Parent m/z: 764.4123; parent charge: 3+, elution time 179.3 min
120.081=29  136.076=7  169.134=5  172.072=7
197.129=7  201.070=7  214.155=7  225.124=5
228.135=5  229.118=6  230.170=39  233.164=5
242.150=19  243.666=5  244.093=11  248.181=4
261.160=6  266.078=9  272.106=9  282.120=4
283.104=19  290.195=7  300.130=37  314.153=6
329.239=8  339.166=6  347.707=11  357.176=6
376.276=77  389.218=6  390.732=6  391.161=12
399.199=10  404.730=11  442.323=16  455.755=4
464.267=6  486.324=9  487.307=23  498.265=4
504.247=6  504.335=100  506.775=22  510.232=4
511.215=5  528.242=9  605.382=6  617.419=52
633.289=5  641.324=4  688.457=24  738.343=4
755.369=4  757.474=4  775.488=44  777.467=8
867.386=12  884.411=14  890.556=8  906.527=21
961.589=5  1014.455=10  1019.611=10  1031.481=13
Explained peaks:
504.335 y_2
376.276 y_1
617.419 y_3
775.488 y_5
230.170 whole tag
300.130 b_3
120.081 imm(F)
688.457 y_4
487.307 y_2-17
906.527 y_6
283.104 b_3-17
242.150 LQ internal
884.411 b_8
1031.481 b_9
867.386 b_8-17
391.161 NEF internal
244.093 NE internal
399.199 b_4
1014.455 b_9-17
1019.611 y_7
528.242 b_5
486.324 y_2-18
214.155 LQ-28 internal
172.072 b_2
229.118 VE internal
339.166 QVE-18 internal
261.160 FL internal
389.218 FLQ internal
504.247 LNEF internal
357.176 QVE internal
228.135 QV internal
511.215 b_5-17
233.164 FL-28 internal
738.343 b_7-17
755.369 b_7
282.120 b_3-18
641.324 b_6
510.232 b_5-18
757.474 y_5-18
Leading candidate: NGQVELNEFLQLMSAIQK(+229.16)
Conf.: 0.99
Monoisotopic mass: 2290.2194 Da; Precursor error: -1.9 ppm; Share of listed intensity explained: 78%; Bond coverage: 15 of 17; From protein: Glycerol-3-phosphate dehydrogenase, mitochondrial (GPD2, P43304); Residues: 676-693; Organism: Homo sapiens; Order not fixed by the main ion series: N1-G2, L10-Q11

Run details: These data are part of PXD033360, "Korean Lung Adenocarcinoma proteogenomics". Sample origin: Homo sapiens. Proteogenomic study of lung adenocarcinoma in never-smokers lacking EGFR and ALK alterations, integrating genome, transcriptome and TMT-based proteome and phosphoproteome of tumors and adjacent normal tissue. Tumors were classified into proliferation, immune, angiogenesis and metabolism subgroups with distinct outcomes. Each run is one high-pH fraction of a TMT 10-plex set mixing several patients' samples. Protease: trypsin. Run on Q Exactive, fragmented with HCD.